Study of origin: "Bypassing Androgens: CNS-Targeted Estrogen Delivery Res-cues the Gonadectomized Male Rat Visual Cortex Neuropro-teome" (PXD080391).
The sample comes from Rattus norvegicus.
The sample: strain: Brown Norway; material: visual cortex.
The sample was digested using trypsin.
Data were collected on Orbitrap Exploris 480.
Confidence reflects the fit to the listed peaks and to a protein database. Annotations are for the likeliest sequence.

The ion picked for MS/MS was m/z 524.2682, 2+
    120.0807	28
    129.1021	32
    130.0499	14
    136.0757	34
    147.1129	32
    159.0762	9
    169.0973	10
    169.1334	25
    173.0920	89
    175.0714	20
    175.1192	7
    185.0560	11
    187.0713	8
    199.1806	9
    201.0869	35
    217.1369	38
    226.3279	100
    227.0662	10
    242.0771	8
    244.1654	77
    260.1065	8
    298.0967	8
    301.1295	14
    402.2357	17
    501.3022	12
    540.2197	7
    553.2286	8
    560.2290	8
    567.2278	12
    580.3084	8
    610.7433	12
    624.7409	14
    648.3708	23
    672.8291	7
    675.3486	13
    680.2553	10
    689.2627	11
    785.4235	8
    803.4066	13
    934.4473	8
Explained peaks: y1-H2O+ (129.10), y1+ (147.11), a2+ (217.14), y5+ (675.35), y6+ (803.41), y7+ (934.45)
Proposed peptide: IMQWQDVK
ID confidence: 0.90
Close rivals: none
Theoretical neutral mass: 1046.5219 Da | Precursor mass error: -0.1 ppm | Explained intensity: 17% | Bonds covered: 4 of 7 | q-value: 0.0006